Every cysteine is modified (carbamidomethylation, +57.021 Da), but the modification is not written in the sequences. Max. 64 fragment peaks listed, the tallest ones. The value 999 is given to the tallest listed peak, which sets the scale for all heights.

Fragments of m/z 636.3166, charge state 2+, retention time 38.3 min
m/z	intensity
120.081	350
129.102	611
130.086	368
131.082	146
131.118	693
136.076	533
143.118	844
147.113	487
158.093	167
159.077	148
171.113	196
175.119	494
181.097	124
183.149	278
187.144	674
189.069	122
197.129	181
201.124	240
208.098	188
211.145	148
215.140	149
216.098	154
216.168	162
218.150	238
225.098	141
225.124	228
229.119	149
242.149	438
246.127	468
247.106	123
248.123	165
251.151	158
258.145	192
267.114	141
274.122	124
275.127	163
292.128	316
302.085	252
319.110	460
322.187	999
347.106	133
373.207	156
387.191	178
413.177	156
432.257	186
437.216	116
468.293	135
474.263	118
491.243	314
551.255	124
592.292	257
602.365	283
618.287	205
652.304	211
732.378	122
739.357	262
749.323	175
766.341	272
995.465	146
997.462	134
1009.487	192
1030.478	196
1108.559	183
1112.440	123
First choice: LQYQFTSQEK 99%
Formula: C57H86N14O19 | Monoisotopic mass: 1270.6194 Da | Share of listed intensity explained: 27% | Bond coverage: 5 of 9 | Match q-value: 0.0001 | Species: Proteus mirabilis | Measured neutral mass: 1270.619 Da
Ions assigned: 120.081 is immonium F | 129.102 is y1-H2O | 130.086 is y1-NH3 | 136.076 is immonium Y | 147.113 is y1 | 225.124 is b2-NH3 | 242.149 is b2 | 258.145 is y2-H2O | 387.191 is y3-NH3 | 491.243 is y4 | 592.292 is y5 | 739.357 is y6 | 1030.478 is y8

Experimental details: Species in the dataset: Candida albicans and Proteus mirabilis HI4320. Conditions of this sample: strain: HI4320; medium: KBM cell culture medium; treatment: none (unconditioned medium); time: 5 h. The proteins underwent trypsin digestion. Instrument for these spectra: Q Exactive HF.